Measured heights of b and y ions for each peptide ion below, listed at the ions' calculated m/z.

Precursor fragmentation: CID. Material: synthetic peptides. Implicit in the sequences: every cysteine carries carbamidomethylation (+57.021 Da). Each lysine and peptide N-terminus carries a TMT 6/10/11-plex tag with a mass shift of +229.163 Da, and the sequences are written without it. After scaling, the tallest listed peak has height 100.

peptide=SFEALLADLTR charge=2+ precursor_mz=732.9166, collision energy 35
* 1076.58 <100> = b(8)
* 389.25 <80> = y(3)
* 777.43 <43> = b(5)
* 593.31 <37> = b(3)
* 872.52 <35> = y(8)
* 890.52 <31> = b(6)
* 664.35 <26> = b(4)
* 1148.63 <19> = y(10)
* 961.56 <17> = b(7)
* 688.40 <13> = y(6)
* 1001.56 <12> = y(9)
* 575.31 <11> = y(5)
* 801.48 <11> = y(7)
* 317.20 <10> = b(1)
* 464.27 <9> = b(2)
* 1290.71 <9> = b(10)
* 1189.67 <8> = b(9)
* 504.28 <7> = y(4)
* 436.76 <4> = y(8)++
* 276.17 <1> = y(2)

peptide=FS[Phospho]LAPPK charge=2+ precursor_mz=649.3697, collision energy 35
* 570.38 <100> = y(3)
* 728.36 <75> = b(4)
* 376.28 <23> = y(1)
* 754.50 <17> = y(5)
* 641.42 <15> = y(4)
* 377.24 <12> = b(1)
* 473.33 <6> = y(2)
* 544.24 <6> = b(2)
* 657.32 <3> = b(3)
* 825.41 <1> = b(5)
* 921.50 <1> = y(6)

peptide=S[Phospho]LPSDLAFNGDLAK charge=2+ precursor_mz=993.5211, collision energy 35
* 1177.68 <100> = y(9)
* 1476.79 <71> = y(12)
* 560.40 <65> = y(3)
* 809.36 <57> = b(5)
* 376.28 <44> = y(1)
* 846.49 <37> = y(6)
* 922.45 <33> = b(6)
* 1064.59 <31> = y(8)
* 1426.65 <25> = b(11)
* 732.45 <22> = y(5)
* 1589.87 <18> = y(13)
* 447.31 <12> = y(2)
* 397.17 <11> = b(1)
* 1140.55 <11> = b(8)
* 1610.77 <11> = b(13)
* 738.90 <10> = y(12)++
* 1254.60 <9> = b(9)
* 1292.70 <9> = y(10)
* 675.42 <7> = y(4)
* 510.25 <6> = b(2)
* 795.44 <6> = y(13)++
* 1311.62 <6> = b(10)
* 1379.74 <5> = y(11)
* 646.86 <4> = y(10)++
* 694.34 <4> = b(4)
* 589.34 <3> = y(9)++
* 690.37 <3> = y(11)++
* 1539.73 <3> = b(12)
* 607.31 <2> = b(3)
* 993.49 <2> = b(7)